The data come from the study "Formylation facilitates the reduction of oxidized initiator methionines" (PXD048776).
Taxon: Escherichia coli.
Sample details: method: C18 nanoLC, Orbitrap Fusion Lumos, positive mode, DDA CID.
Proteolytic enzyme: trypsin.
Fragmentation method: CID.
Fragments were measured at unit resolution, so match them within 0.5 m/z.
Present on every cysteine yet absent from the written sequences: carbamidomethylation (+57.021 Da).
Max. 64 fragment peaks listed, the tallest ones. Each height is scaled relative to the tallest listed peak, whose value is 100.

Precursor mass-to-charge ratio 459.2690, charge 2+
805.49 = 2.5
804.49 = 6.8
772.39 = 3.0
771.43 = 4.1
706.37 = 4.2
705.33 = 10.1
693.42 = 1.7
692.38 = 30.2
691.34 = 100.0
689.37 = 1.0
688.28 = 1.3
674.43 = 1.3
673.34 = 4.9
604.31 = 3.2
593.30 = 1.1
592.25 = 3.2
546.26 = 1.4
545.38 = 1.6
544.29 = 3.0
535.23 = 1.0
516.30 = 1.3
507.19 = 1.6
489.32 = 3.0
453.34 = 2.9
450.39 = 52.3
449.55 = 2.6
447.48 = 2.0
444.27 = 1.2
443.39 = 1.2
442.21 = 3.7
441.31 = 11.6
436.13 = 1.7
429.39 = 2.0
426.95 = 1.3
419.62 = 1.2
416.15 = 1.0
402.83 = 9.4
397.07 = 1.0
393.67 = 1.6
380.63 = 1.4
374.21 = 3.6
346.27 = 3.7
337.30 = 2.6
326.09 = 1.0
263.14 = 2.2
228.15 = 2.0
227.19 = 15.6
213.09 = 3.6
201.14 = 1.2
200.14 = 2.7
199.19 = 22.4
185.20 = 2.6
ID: ILSDDKVK (confidence 99%)
PTMs: none; Molecular formula: C40H72N10O14; Cleavages seen: 6 of 7; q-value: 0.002; Protein: Succinate--CoA ligase [ADP-forming] subunit beta (sucC, P0A838); Observed mass: 916.523 Da; Peptide ends: one end was not made by the enzyme
Labelled peaks:
374.21 y3 +KVK
489.32 y4 +D
604.31 y5 +D
691.34 y6 +S
346.27 y6 2+
804.49 y7 +L
402.83 y7 2+
227.19 b2 +IL
544.29 b5 +SDD
771.43 b7 +KV
673.34 y6-H2O
199.19 a2
450.39 precursor-H2O 2+
692.38 y6 isotope
805.49 y7 isotope